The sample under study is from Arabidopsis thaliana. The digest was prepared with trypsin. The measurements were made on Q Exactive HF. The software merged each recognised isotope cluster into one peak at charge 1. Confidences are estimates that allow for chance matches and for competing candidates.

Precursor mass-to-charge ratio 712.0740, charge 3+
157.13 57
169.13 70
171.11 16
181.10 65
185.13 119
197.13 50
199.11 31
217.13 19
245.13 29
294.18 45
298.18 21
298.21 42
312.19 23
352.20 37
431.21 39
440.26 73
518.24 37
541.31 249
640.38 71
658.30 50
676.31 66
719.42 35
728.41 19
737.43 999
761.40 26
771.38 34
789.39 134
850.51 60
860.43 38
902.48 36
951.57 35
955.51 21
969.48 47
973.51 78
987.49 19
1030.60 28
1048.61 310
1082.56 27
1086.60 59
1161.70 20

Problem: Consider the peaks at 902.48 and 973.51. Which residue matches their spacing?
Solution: For a gap of 71.03, the match is alanine (A), with residue mass 71.04.

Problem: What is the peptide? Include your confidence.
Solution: ALLPFWSSALPTLPVTAPPR, 0.99

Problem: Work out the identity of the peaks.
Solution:
ion	m/z
a2	157.13
int. PV-CO	169.13
int. PT-CO	171.11
int. PT-H2O	181.10
b2	185.13
int. PV	197.13
int. PT	199.11
int. PF-CO	217.13
int. PF	245.13
int. LPT-H2O	294.18
int. PVT	298.18
b3	298.21
int. LPT	312.19
y3-NH3	352.20
int. PFW	431.21
y4	440.26
int. PFWS	518.24
y5	541.31
y6	640.38
int. PFWSSA	676.31
y7-H2O	719.42
b6	728.41
y7	737.43
y8	850.51
b8	902.48
y9	951.57
b9-H2O	955.51
b9	973.51
y10-H2O	1030.60
y10	1048.61
b10	1086.60
y11	1161.70

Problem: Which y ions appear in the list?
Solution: y4, y5, y6, y7, y8, y9, y10 and y11.

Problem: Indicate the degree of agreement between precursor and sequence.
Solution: The calculated m/z equals 712.0735; accordingly, the error equals +0.7 ppm.